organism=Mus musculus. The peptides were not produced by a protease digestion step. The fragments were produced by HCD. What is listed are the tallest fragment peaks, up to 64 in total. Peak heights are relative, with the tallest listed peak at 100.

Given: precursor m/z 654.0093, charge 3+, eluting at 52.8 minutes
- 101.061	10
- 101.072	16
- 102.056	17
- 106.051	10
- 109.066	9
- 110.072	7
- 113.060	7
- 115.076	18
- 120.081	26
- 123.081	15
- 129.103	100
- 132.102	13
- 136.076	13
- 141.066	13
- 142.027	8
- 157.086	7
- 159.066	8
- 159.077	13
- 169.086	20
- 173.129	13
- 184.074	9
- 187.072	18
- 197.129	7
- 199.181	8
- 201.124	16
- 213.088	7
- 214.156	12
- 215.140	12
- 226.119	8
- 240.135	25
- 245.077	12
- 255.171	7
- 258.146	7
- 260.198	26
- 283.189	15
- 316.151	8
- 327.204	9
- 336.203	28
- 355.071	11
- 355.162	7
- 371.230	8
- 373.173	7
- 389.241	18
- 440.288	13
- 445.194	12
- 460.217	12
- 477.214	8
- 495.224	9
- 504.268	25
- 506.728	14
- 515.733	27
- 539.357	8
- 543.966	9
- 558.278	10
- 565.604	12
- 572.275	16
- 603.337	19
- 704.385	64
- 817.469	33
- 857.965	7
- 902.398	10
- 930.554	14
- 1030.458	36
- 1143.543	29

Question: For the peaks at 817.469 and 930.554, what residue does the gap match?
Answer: The gap equals 113.085 and corresponds to leucine or isoleucine (L/I), which has a residue mass of 113.084.

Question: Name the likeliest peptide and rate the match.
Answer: ADNQTRDTQLITVDEKL (prob. 0.99)

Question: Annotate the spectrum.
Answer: y6 704.39 | b9 1030.46 | y7 817.47 | b10 1143.54 | b9^2 515.73 | y2 260.20 | y4 504.27 | y5 603.34 | y3 389.24 | b2 187.07 | imm(E) 102.06 | b10^2 572.28 | imm(Q) 101.07 | b9-H2O^2 506.73 | y8 930.55 | a2 159.08 | y1 132.10 | int TVDE 445.19 | b8 902.40 | y3-H2O 371.23 | int TVD 316.15 | int DEK 373.17 | int DEK-H2O 355.16

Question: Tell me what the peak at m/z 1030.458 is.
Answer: The ion observed at m/z 1030.458 is b9. It represents the first 9 residues (ADNQTRDTQ), charge 1+.

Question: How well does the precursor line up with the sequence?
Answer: Taking 654.0042 as the calculated m/z, the error equals +7.7 ppm.

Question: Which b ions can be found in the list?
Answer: b2, b8, b9 and b10.